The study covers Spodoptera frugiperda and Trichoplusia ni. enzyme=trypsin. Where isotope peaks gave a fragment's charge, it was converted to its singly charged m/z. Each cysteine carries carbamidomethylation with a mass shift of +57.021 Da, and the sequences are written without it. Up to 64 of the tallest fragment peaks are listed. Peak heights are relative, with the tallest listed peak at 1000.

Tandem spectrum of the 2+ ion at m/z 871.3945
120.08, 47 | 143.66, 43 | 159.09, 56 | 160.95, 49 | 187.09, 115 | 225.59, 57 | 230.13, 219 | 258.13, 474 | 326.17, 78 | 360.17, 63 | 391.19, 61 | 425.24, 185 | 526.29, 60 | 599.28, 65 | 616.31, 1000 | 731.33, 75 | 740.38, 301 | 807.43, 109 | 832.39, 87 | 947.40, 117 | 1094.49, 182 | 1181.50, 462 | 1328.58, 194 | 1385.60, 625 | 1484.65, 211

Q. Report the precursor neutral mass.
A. M = (m/z − 1.00728) × 2 = 1740.774 Da.

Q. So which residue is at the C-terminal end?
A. R, that is, arginine.

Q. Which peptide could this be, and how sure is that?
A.
1) AWVGFSFDTDPQSER (99%)

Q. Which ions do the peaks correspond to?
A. imm(F) 120.08 | imm(W) 159.09 | a2 230.13 | b2 258.13 | y3 391.19 | y5-NH3 599.28 | y5 616.31 | y6 731.33 | y7 832.39 | y8 947.40 | y9 1094.49 | y10 1181.50 | y11 1328.58 | y12 1385.60 | y13 1484.65

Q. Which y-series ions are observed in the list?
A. y3, y5, y6, y7, y8, y9, y10, y11, y12 and y13.

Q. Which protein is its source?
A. poly(ADP-ribose) glycohydrolase (LOC113497259, A0A7E5VW13, Trichoplusia ni), residues 476 to 490.